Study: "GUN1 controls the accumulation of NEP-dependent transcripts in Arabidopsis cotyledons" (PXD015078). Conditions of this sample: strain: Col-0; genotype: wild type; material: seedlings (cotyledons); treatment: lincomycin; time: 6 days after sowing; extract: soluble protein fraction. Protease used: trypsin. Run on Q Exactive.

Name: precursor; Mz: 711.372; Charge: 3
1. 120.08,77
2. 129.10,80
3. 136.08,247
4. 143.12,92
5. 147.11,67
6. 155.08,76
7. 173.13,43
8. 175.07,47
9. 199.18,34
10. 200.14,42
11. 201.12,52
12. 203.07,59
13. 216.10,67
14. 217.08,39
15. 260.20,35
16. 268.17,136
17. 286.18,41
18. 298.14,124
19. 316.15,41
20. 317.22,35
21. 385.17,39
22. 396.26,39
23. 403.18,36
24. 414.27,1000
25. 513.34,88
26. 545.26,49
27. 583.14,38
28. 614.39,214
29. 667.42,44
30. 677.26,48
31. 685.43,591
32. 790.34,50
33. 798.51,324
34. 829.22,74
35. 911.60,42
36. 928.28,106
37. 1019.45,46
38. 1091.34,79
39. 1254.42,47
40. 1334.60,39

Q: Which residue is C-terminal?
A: K (lysine).

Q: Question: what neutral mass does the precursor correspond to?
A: 2131.094 Da [(m/z − 1.00728) × 3].

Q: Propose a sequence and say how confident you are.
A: DSLSNC(+57.02)LSETNLLATVPGLK [0.99]

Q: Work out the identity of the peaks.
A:
| m/z | ion |
|---|---|
| 414.27 | y4 |
| 685.43 | y7 |
| 798.51 | y8 |
| 614.39 | y6 |
| 268.17 | int PGL |
| 298.14 | b3-H2O |
| 513.34 | y5 |
| 129.10 | y1-H2O |
| 155.08 | int PG |
| 147.11 | y1 |
| 216.10 | int TN |
| 203.07 | b2 |
| 201.12 | int SL |
| 790.34 | b7 |
| 677.26 | b6 |
| 175.07 | a2 |
| 667.42 | y7-H2O |
| 173.13 | int SL-CO |
| 911.60 | y9 |
| 316.15 | b3 |
| 286.18 | int LAT |
| 1334.60 | b12 |
| 396.26 | y4-H2O |
| 217.08 | int SE |
| 385.17 | b4-H2O |
| 403.18 | b4 |
| 317.22 | y3 |
| 260.20 | y2 |

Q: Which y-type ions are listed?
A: y1, y2, y3, y4, y5, y6, y7, y8 and y9.